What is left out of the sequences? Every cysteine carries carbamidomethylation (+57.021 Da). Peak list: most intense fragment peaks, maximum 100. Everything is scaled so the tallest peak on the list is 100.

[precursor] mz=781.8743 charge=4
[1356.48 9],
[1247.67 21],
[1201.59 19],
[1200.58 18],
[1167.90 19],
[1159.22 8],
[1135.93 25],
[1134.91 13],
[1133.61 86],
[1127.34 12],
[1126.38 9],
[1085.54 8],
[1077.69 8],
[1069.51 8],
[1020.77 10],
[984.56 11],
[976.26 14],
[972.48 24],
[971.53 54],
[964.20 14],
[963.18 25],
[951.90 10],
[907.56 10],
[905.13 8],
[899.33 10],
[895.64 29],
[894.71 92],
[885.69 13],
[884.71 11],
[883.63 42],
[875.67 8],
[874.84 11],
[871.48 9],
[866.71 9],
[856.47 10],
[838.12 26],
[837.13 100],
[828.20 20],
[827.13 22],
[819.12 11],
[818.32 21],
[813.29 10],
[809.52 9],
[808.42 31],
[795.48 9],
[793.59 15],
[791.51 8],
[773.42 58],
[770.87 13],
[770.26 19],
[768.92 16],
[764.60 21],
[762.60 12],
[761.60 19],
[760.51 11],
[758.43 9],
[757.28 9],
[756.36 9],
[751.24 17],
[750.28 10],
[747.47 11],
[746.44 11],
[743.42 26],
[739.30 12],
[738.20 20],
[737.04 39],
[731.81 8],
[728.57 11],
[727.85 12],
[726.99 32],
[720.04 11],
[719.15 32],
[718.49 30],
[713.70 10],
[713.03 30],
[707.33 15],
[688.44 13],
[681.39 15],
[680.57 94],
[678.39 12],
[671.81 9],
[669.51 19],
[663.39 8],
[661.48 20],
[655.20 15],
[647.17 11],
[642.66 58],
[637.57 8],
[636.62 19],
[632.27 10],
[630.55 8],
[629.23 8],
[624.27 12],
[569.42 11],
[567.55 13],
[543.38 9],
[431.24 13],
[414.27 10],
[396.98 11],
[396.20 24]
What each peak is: 678.39: y5, 791.51: y6 +I, 680.57: y11^2+, 737.04: y12^2+ +L, 793.59: y13^2+ +L, 837.13: y14^2+ +S, 894.71: y15^2+ +D, 963.18: y16^2+ +H, 642.66: y16^3+, 1077.69: y18^2+ +ND, 719.15: y18^3+, 1356.48: y23^2+, 414.27: b3 +RQE, 629.23: b5 +SQ, 743.42: b6 +N, 856.47: b7 +I, 971.53: b8 +D, 1085.54: b9 +N, 543.38: b9^2+, 1200.58: b10 +D, 669.51: b11^2+ +H, 726.99: b12^2+ +D, 770.26: b13^2+ +S, 883.63: b15^2+ +LL, 396.20: b3-H2O or y6^2+, 1020.77: y17^2+ or y8, 972.48: b8 isotope
Proposed peptide: RQESQNIDNDHDSLLPQNNDIYSRPR
Match probability: 0.99
Formula: C128H202N44O48
Mass error: -1.2 ppm
Intensity explained: 42%
Bond coverage: 14 of 25
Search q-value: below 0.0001
Neutral mass: 3123.468 Da

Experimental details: Sample: Staphylococcus aureus subsp. aureus str. Newman. Sample conditions: strain: Newman; material: cells; medium: chemically defined medium without methionine; treatment: methionine addition after methionine deprivation; dose: 10 mM methionine; time: 60 min after methionine addition; method: Orbitrap Elite, label-free. Proteins were subjected to digestion with trypsin. Peptide fragmentation: CID. MS2 resolution: low (0.5 m/z tolerance).